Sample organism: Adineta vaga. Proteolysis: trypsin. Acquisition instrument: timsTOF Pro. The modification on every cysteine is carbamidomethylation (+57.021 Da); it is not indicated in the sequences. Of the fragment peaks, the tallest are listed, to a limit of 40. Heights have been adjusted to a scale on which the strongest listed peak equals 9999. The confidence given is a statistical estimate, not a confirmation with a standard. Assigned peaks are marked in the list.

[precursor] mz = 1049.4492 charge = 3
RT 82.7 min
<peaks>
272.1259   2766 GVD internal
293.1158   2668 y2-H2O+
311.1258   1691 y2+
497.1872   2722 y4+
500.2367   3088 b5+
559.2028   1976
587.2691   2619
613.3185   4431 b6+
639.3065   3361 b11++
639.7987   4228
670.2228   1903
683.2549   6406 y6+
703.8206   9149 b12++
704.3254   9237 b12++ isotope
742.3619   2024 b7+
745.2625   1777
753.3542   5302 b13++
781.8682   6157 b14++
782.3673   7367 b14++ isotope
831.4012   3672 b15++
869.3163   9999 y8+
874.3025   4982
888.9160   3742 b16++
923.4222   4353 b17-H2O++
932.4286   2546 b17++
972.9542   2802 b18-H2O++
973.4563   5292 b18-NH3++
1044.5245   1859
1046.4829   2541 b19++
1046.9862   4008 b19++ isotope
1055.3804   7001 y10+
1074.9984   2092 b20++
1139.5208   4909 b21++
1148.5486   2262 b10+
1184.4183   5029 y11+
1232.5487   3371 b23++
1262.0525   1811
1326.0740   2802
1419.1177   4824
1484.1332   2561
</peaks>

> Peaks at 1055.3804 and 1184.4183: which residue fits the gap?
Difference 129.0379, in line with glutamate (E) (residue mass 129.0426).

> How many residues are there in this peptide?
A total of 29 residues.

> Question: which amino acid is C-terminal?
Tyrosine [Y].

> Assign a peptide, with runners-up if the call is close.
EDLAALEKDYEEVGVDSVEGEGEGEGEEY
Conf.: firm, 99%